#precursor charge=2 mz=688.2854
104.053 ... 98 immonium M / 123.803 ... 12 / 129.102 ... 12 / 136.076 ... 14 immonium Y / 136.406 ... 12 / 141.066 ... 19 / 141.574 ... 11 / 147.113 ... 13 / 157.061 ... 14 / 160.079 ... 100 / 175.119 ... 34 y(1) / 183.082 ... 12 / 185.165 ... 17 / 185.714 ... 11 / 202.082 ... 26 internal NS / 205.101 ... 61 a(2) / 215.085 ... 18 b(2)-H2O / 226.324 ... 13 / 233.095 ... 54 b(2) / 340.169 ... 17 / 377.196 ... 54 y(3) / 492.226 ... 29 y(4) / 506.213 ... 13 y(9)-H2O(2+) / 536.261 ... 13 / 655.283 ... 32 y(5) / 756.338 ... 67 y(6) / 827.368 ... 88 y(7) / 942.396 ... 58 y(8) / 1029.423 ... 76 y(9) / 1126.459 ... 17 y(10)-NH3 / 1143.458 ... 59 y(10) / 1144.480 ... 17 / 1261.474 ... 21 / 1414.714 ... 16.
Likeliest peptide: MTNSDATYDAMR
ID confidence: 99%
Other contenders: none in contention
Theoretical neutral mass: 1374.5544 Da
Mass error: +1.3 ppm
Explained intensity: 71%
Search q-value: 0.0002
Measured neutral mass: 1374.556 Da
Specificity: one end was not made by the enzyme
Order taken from the database: M1-T2, A10-M11

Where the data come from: Proteins were proteolysed with trypsin. Fragmentation: HCD; instrument: Q Exactive HF.